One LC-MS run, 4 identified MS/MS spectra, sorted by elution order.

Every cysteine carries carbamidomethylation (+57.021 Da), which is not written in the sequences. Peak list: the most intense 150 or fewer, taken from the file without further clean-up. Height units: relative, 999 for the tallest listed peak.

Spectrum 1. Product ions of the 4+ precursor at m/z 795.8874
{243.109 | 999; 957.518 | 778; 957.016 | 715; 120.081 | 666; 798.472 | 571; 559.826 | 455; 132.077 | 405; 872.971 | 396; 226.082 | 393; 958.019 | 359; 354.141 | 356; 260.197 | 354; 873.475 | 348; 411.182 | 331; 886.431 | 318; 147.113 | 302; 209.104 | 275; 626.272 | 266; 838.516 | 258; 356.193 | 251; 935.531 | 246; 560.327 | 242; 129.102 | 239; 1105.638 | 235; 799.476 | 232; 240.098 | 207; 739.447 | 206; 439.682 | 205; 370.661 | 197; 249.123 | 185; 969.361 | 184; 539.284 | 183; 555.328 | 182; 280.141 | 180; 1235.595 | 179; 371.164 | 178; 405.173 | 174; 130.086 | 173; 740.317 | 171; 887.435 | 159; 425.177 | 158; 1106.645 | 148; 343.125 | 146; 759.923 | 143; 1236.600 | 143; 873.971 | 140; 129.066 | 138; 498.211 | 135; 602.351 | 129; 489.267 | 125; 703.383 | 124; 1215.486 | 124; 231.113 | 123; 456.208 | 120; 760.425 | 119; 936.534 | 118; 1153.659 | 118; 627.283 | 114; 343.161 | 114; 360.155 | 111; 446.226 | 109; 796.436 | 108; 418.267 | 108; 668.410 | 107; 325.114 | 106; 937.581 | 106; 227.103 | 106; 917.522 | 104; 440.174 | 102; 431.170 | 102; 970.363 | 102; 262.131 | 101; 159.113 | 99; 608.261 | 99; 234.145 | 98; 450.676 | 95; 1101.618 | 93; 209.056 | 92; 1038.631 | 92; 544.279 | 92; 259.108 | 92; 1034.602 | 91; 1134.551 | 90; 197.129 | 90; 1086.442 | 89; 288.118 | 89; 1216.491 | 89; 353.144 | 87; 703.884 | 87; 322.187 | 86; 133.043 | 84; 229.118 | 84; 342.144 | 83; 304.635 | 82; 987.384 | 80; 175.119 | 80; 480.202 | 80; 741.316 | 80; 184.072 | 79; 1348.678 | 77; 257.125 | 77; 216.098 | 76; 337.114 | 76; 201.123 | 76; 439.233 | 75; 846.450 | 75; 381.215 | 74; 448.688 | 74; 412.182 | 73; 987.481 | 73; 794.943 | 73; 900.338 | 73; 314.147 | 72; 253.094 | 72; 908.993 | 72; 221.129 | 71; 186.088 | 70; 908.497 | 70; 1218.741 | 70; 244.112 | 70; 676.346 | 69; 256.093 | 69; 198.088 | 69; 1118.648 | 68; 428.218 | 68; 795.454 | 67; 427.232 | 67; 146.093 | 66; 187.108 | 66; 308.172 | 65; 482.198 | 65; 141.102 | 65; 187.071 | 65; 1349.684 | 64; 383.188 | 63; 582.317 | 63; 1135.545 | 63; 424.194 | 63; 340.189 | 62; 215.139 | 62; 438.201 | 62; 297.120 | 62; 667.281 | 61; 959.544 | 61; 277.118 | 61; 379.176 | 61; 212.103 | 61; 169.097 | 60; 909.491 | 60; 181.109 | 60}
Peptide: HAAMSQNCSVEFTEGANQIAVHPVINDIK, 99%
Explained intensity: 40%; Backbone bonds with an ion: 18 of 28; Precursor neutral mass: 3179.520 Da
Annotated peaks: 120.081 -> immonium F; 129.102 -> y1-18; 130.086 -> y1-17; 133.043 -> immonium C(cam); 147.113 -> y1; 181.109 -> a2; 209.104 -> b2; 243.109 -> internal-GAN; 244.112 -> internal-GAN iso1; 260.197 -> y2; 262.131 -> b3-18; 280.141 -> b3; 288.118 -> internal-TEG; 304.635 -> b6-18^2; 308.172 -> internal-AVH; 314.147 -> internal-ANQ; 343.161 -> internal-IND; 356.193 -> internal-NQI; 370.661 -> b7^2; 371.164 -> b7^2 iso1; 383.188 -> a4; 411.182 -> b4; 412.182 -> b4 iso1; 427.232 -> internal-ANQI; 450.676 -> b8^2; 480.202 -> b5-18; 489.267 -> y4; 498.211 -> b5; 539.284 -> internal-PVIND; 602.351 -> y5; 608.261 -> b6-18; 626.272 -> b6; 740.317 -> b7; 741.316 -> b7 iso1; 798.472 -> y7; 799.476 -> y7 iso1; 900.338 -> b8; 917.522 -> y8-18; 935.531 -> y8; 936.534 -> y8 iso1; 969.361 -> b9-18; 970.363 -> b9-18 iso1; 987.384 -> b9; 1034.602 -> y9; 1086.442 -> b10; 1105.638 -> y10; 1106.645 -> y10 iso1; 1215.486 -> b11; 1216.491 -> b11 iso1

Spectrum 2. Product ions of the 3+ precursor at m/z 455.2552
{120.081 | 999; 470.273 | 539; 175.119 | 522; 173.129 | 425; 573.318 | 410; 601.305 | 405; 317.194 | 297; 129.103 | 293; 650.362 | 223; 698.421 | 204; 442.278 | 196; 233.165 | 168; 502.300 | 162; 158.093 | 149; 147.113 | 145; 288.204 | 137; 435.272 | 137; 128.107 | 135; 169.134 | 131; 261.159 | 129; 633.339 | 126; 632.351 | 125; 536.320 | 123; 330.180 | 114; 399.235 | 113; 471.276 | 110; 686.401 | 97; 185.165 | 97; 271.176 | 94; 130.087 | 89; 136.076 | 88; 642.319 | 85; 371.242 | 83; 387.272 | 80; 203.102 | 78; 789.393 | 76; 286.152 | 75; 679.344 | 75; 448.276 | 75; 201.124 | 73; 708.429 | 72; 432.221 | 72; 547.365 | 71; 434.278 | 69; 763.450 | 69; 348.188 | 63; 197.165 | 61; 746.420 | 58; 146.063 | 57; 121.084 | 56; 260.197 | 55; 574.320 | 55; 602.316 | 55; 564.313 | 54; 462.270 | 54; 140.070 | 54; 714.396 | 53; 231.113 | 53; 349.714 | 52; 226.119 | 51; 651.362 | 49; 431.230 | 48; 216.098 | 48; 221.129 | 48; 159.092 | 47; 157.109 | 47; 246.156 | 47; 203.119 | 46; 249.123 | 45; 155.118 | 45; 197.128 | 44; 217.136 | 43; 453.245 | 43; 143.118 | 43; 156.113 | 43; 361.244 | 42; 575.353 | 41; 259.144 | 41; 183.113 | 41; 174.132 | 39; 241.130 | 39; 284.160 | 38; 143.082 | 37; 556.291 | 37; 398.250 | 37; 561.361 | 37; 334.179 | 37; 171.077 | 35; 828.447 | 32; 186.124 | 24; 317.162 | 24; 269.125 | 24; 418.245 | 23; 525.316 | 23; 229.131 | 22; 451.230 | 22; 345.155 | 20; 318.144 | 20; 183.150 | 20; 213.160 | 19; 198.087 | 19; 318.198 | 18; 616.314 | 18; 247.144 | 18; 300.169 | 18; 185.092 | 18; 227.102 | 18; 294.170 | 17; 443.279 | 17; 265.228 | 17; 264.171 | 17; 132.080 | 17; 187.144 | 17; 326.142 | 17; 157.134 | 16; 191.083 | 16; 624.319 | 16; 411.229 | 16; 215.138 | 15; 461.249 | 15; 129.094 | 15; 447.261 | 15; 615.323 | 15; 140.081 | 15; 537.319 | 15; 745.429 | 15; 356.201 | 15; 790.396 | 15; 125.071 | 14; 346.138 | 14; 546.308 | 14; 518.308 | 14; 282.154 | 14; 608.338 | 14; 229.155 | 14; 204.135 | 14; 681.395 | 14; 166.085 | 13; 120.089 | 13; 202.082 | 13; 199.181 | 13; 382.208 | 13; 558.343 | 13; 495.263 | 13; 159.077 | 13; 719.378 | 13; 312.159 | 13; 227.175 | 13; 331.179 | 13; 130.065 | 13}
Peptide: REIAMLNTFIR, 99%
Explained intensity: 44%; Backbone bonds with an ion: 9 of 10; Precursor neutral mass: 1362.744 Da
Annotated peaks: 120.081 -> immonium F; 121.084 -> immonium F iso1; 157.109 -> y1-18; 158.093 -> y1-17; 175.119 -> y1; 198.087 -> internal-NT-18; 216.098 -> internal-NT; 221.129 -> internal-TF-28; 231.113 -> internal-TF-18; 233.165 -> internal-FI-28; 249.123 -> internal-TF; 261.159 -> internal-FI; 269.125 -> b2-17; 271.176 -> y2-17; 286.152 -> b2; 288.204 -> y2; 371.242 -> a3; 382.208 -> b3-17; 399.235 -> b3; 418.245 -> y3-17; 435.272 -> y3; 442.278 -> a4; 443.279 -> a4 iso1; 453.245 -> b4-17; 470.273 -> b4; 471.276 -> b4 iso1; 518.308 -> y4-18; 536.320 -> y4; 537.319 -> y4 iso1; 632.351 -> y5-18; 633.339 -> y5-17; 650.362 -> y5; 651.362 -> y5 iso1; 686.401 -> a6; 714.396 -> b6; 745.429 -> y6-18; 746.420 -> y6-17; 763.450 -> y6; 828.447 -> b7
Likely co-fragmented peptide: SLFLSTLK, 2+, precursor 454.78. Ions: 147.113 -> y1; 201.124 -> b2; 260.197 -> y2; 361.244 -> y3; 448.276 -> y4; 561.361 -> y5; 708.429 -> y6

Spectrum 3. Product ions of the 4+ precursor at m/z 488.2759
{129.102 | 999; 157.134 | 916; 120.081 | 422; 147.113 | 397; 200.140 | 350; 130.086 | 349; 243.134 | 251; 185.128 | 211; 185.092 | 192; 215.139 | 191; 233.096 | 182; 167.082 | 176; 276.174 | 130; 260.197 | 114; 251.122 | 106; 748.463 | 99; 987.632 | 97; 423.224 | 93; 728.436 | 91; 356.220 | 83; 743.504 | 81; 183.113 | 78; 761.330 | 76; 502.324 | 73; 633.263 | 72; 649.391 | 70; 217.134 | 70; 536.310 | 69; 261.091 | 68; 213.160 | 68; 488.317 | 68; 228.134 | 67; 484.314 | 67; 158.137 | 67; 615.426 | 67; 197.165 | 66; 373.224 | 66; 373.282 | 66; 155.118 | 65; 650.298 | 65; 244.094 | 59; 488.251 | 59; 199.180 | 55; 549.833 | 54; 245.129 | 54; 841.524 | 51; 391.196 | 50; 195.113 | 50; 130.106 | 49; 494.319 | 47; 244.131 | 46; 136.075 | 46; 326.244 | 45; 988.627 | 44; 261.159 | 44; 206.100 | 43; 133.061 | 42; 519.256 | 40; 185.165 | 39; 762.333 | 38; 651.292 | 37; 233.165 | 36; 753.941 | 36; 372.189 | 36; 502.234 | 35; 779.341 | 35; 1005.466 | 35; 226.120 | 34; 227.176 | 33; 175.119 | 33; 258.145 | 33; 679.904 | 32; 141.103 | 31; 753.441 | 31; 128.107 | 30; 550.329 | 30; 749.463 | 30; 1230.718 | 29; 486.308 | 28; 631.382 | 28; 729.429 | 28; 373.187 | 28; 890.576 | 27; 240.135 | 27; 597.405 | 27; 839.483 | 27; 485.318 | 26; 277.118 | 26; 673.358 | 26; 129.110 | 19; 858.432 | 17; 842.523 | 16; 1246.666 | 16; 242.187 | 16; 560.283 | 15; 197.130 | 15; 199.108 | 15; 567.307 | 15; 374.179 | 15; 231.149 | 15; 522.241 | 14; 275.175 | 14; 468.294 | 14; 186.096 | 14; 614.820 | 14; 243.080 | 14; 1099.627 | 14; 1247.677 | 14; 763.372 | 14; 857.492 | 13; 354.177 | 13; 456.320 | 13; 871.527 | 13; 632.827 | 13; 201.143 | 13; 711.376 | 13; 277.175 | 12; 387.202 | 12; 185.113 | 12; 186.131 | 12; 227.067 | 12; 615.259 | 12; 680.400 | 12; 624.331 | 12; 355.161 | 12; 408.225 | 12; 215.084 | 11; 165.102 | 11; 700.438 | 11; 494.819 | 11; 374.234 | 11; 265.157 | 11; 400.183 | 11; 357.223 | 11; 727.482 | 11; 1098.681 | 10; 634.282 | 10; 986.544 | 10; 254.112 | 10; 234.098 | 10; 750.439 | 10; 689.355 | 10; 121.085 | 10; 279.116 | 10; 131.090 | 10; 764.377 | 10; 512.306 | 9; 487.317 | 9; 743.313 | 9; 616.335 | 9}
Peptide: ALEMFKDQPFKIELIK, 99%
Explained intensity: 50%; Backbone bonds with an ion: 11 of 15; Precursor neutral mass: 1949.074 Da
Annotated peaks: 120.081 -> immonium F; 121.085 -> immonium F iso1; 129.102 -> y1-18; 130.086 -> y1-17; 130.106 -> y1-18 iso1; 131.090 -> y1-17 iso1; 147.113 -> y1; 157.134 -> a2; 158.137 -> a2 iso1; 185.128 -> b2; 186.131 -> b2 iso1; 242.187 -> y2-18; 260.197 -> y2; 356.220 -> internal-IEL; 357.223 -> internal-IEL iso1; 372.189 -> internal-KDQ; 373.187 -> internal-QPF; 373.224 -> internal-PFK; 373.282 -> y3; 391.196 -> internal-FKD; 484.314 -> y4-18; 485.318 -> y4-18 iso1; 486.308 -> internal-PFKI; 494.319 -> y8^2; 494.819 -> y8^2 iso1; 502.324 -> y4; 519.256 -> internal-FKDQ; 522.241 -> internal-MFKD; 549.833 -> y9-17^2; 679.904 -> y11^2; 680.400 -> y11^2 iso1; 728.436 -> internal-PFKIEL; 743.504 -> y6; 753.441 -> y12^2; 753.941 -> y12^2 iso1; 890.576 -> y7; 987.632 -> y8; 988.627 -> y8 iso1; 1230.718 -> y10

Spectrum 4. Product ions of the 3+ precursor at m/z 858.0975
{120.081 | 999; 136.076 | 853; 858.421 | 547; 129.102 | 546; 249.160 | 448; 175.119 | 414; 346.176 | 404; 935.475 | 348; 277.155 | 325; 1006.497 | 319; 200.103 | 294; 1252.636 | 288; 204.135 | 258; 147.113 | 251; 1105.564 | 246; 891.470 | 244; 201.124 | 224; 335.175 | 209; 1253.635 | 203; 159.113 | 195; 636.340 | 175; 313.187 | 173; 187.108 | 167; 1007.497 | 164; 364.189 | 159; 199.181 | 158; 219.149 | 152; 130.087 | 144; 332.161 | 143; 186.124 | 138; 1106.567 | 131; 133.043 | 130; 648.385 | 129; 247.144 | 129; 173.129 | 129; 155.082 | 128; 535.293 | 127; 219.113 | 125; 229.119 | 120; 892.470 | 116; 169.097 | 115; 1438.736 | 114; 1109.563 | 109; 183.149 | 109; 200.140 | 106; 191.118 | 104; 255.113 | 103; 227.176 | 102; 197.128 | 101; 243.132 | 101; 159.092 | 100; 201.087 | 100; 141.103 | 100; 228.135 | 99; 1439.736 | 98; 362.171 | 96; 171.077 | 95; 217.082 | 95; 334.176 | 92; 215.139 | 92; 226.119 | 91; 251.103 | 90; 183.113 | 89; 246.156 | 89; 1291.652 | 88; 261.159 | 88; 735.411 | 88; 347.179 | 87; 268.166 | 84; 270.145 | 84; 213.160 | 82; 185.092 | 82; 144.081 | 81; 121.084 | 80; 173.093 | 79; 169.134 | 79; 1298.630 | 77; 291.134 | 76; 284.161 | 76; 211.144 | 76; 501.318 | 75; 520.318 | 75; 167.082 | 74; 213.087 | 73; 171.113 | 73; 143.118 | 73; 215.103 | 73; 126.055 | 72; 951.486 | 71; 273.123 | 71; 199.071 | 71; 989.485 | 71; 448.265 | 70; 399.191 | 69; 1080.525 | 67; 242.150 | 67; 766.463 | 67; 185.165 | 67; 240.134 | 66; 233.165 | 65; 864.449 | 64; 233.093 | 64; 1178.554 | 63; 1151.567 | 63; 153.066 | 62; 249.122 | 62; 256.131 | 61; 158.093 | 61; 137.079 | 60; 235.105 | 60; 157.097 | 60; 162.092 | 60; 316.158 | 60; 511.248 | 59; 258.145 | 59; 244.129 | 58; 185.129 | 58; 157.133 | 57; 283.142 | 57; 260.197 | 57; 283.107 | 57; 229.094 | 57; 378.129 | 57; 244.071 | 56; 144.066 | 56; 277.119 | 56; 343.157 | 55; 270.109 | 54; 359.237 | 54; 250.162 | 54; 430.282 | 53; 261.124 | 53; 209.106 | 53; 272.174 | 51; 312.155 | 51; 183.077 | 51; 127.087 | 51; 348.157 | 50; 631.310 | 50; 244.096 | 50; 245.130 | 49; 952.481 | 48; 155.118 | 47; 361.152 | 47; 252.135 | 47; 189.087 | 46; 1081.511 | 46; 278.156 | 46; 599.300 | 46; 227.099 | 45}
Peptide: GKDLNLSSVCTVFAESEVTSLMGK, 99%
Explained intensity: 23%; Backbone bonds with an ion: 13 of 23; Precursor neutral mass: 2571.271 Da
Annotated peaks: 120.081 -> immonium F; 121.084 -> immonium F iso1; 129.102 -> y1-18; 130.087 -> y1-17; 133.043 -> immonium C(cam); 147.113 -> y1; 169.097 -> b2-17; 186.124 -> b2; 187.108 -> y2-17; 204.135 -> y2; 256.131 -> b5-17^2; 283.142 -> b3-18; 335.175 -> y3; 348.157 -> internal-FAE; 361.152 -> internal-VCT; 448.265 -> y4; 511.248 -> b5-17; 535.293 -> y5; 636.340 -> y6; 735.411 -> y7; 864.449 -> y8; 951.486 -> y9; 952.481 -> y9 iso1; 1080.525 -> y10; 1151.567 -> y11; 1298.630 -> y12

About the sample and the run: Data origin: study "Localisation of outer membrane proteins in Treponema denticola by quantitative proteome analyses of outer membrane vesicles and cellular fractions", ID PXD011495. The analysed material came from Treponema denticola ATCC 35405. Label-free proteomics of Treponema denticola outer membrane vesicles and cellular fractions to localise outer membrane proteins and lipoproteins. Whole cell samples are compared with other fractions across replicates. Conditions of this sample: strain: ATCC 35405. Proteolysis: trypsin. Peptides were fragmented with HCD and the spectra were recorded on Q Exactive.